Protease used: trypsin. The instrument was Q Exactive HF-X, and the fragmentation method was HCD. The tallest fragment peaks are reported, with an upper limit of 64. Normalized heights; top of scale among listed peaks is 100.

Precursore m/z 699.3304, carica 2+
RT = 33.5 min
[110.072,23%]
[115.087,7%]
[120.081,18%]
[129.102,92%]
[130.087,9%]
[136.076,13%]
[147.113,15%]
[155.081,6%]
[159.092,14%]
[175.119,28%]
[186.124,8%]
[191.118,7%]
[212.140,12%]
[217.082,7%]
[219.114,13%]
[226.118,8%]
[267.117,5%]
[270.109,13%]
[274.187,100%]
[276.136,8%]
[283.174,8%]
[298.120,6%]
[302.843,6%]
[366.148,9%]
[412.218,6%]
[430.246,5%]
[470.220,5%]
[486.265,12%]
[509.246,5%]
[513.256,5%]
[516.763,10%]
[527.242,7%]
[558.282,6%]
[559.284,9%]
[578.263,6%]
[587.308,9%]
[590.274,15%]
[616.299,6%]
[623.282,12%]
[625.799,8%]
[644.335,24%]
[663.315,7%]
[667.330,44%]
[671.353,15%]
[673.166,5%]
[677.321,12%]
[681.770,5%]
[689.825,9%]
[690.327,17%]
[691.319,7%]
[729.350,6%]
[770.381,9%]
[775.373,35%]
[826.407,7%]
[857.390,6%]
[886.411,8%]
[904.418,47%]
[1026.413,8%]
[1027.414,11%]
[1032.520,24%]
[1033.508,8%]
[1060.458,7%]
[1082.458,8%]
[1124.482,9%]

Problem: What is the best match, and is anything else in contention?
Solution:
1. FAM[Oxidation]KEMGTPDVR 99%

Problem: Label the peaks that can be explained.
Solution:
* 274.19 = y2
* 904.42 = y8
* 667.33 = precursor-CH4SO^2
* 775.37 = y7
* 175.12 = y1
* 644.34 = y6
* 1032.52 = y9
* 120.08 = immonium F
* 690.33 = precursor-H2O^2
* 590.27 = y10^2
* 219.11 = b2
* 623.28 = b5
* 486.27 = y4
* 516.76 = y9^2
* 559.28 = b5-CH4SO
* 587.31 = y5
* 366.15 = b3
* 1124.48 = b10
* 276.14 = internal M[Oxidation]K
* 625.80 = y11^2
* 886.41 = y8-H2O
* 191.12 = a2
* 558.28 = y10-CH4SO^2
* 430.25 = b4-CH4SO

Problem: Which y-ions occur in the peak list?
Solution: y1, y2, y4, y5, y6, y7, y8, y9, y10 and y11.